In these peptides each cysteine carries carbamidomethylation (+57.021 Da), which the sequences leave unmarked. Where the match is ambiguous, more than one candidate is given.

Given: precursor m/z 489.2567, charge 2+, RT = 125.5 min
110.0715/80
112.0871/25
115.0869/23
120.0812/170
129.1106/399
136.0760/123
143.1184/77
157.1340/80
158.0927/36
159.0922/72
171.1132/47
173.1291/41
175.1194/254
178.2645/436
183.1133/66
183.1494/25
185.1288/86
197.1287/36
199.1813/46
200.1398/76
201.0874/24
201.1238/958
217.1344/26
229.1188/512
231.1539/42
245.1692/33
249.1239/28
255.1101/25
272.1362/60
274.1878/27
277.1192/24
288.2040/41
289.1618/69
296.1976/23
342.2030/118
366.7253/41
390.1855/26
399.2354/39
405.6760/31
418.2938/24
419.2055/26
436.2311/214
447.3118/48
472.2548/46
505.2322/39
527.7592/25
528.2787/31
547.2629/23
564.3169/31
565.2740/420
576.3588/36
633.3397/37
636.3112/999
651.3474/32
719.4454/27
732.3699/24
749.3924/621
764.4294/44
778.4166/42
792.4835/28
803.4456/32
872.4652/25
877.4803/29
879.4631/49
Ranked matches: {"DLLAEFNR": "99%"}
PTMs: none
Share of listed intensity explained: 65%
Bonds covered: 6 of 7
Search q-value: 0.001
Protein match: Probable transcriptional regulator protein, TetR family (RHE_CH00565, Q2KCQ3)
Organism: Rhizobium etli
Neutral mass: 976.499 Da
Stretches of unproven order: D1-L2
Assigned peaks: immonium R-NH3 (112.0871) | immonium F (120.0812) | int. LA-CO (157.1340) | y1-NH3 (158.0927) | y1 (175.1194) | int. LA (185.1288) | int. AE (201.0874) | a2 (201.1238) | b2 (229.1188) | int. EF-CO (249.1239) | y2-NH3 (272.1362) | int. EF (277.1192) | y2 (289.1618) | b3 (342.2030) | y3-NH3 (419.2055) | y3 (436.2311) | y4-H2O (547.2629) | y4 (565.2740) | y5 (636.3112) | y6-NH3 (732.3699) | y6 (749.3924)

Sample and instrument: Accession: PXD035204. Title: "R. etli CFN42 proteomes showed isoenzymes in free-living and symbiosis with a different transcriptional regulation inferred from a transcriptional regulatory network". The sample was sourced from Rhizobium etli CFN 42. Experimental condition: strain: CFN42; material: free-living cells; setting: free-living culture; time: 6 h growth; medium: minimal medium with ammonium chloride and succinate. The digest was prepared with trypsin. Fragment spectra were generated by HCD and measured on LTQ.